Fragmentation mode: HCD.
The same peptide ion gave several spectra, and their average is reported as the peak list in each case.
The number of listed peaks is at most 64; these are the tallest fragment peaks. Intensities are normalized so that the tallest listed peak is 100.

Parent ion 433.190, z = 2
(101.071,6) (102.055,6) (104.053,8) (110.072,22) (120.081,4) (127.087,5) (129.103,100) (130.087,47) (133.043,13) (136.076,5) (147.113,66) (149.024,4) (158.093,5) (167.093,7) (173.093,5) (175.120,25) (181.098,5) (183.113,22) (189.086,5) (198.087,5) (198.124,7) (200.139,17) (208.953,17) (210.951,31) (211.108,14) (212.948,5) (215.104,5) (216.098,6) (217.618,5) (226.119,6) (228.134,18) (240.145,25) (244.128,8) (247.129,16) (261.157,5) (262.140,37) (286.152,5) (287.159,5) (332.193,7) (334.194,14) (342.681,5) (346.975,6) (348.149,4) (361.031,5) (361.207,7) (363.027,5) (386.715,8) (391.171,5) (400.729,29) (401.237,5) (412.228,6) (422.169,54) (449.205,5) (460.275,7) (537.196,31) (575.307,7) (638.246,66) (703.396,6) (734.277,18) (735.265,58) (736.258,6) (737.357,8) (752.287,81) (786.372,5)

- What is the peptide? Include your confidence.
  1. INTDC[Carbamidomethyl]DK [almost certain]

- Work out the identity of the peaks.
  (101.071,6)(unassigned) (102.055,6)(unassigned) (104.053,8)(unassigned) (110.072,22)(unassigned) (120.081,4)(unassigned) (127.087,5)(unassigned) (129.103,100)(y1-H2O) (130.087,47)(y1-NH3) (133.043,13)(imm C(cam)) (136.076,5)(unassigned) (147.113,66)(y1) (149.024,4)(unassigned) (158.093,5)(unassigned) (167.093,7)(unassigned) (173.093,5)(unassigned) (175.120,25)(unassigned) (181.098,5)(unassigned) (183.113,22)(unassigned) (189.086,5)(unassigned) (198.087,5)(int NT-H2O) (198.124,7)(unassigned) (200.139,17)(a2) (208.953,17)(unassigned) (210.951,31)(unassigned) (211.108,14)(b2-NH3) (212.948,5)(unassigned) (215.104,5)(unassigned) (216.098,6)(int NT) (217.618,5)(unassigned) (226.119,6)(unassigned) (228.134,18)(b2) (240.145,25)(unassigned) (244.128,8)(y2-H2O) (247.129,16)(unassigned) (261.157,5)(unassigned) (262.140,37)(y2) (286.152,5)(unassigned) (287.159,5)(unassigned) (332.193,7)(unassigned) (334.194,14)(unassigned) (342.681,5)(unassigned) (346.975,6)(unassigned) (348.149,4)(unassigned) (361.031,5)(unassigned) (361.207,7)(unassigned) (363.027,5)(unassigned) (386.715,8)(unassigned) (391.171,5)(unassigned) (400.729,29)(unassigned) (401.237,5)(unassigned) (412.228,6)(unassigned) (422.169,54)(y3) (449.205,5)(unassigned) (460.275,7)(unassigned) (537.196,31)(y4) (575.307,7)(unassigned) (638.246,66)(y5) (703.396,6)(unassigned) (734.277,18)(y6-H2O) (735.265,58)(y6-NH3) (736.258,6)(y6-NH3+i) (737.357,8)(unassigned) (752.287,81)(y6) (786.372,5)(unassigned)

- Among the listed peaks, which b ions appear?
  b2.

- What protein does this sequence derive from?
  L-asparaginase 2 (ansB, P00805), residues 95 to 101.

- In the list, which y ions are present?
  y1, y2, y3, y4, y5 and y6.

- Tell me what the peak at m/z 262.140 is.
  The m/z 262.140 peak is y2, meaning the last 2 residues (DK), charge 1+.